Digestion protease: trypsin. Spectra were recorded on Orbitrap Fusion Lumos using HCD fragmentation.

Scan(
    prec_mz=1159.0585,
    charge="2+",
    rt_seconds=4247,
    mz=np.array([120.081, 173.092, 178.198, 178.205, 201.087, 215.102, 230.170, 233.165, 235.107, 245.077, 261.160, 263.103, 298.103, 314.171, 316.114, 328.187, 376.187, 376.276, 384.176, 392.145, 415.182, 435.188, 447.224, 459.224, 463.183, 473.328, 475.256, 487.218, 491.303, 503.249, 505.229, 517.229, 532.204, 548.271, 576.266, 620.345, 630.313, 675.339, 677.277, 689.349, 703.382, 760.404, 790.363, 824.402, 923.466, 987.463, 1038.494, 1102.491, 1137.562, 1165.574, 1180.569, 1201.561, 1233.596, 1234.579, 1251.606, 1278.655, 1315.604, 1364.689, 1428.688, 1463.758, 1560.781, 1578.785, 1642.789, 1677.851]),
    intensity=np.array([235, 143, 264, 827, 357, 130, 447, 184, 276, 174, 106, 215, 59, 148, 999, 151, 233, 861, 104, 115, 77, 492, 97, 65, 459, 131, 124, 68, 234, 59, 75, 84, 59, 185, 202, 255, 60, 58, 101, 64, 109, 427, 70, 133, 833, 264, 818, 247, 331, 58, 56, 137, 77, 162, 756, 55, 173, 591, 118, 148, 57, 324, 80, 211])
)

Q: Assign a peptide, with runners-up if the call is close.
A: AEDFIVDVINVDYGM[Oxidation]EDK[TMT6plex]
Certainty: 0.99
Could also be: none found

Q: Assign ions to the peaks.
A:
120.081 imm(F)
173.092 a2
201.087 b2
230.170 intact tag
298.103 b3-H2O
314.171 internal VDV
316.114 b3
328.187 internal IVD
376.187 internal DFI
376.276 y1
392.145 internal EDF
435.188 a4
463.183 b4
475.256 internal DFIV
491.303 y2
505.229 internal EDFI
548.271 a5
576.266 b5
620.345 y3
675.339 b6
703.382 y4-CH4SO
760.404 y5-CH4SO
790.363 b7
824.402 y5
923.466 y6-CH4SO
987.463 y6
1038.494 y7-CH4SO
1102.491 y7
1137.562 y8-CH4SO
1201.561 y8
1251.606 y9-CH4SO
1315.604 y9
1364.689 y10-CH4SO
1428.688 y10
1463.758 y11-CH4SO
1578.785 y12-CH4SO
1642.789 y12
1677.851 y13-CH4SO

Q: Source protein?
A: Deoxynucleoside triphosphate triphosphohydrolase SAMHD1 (Samhd1, Q60710), residues 537 to 554.

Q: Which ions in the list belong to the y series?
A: y1, y2, y3, y5, y6, y7, y8, y9, y10 and y12.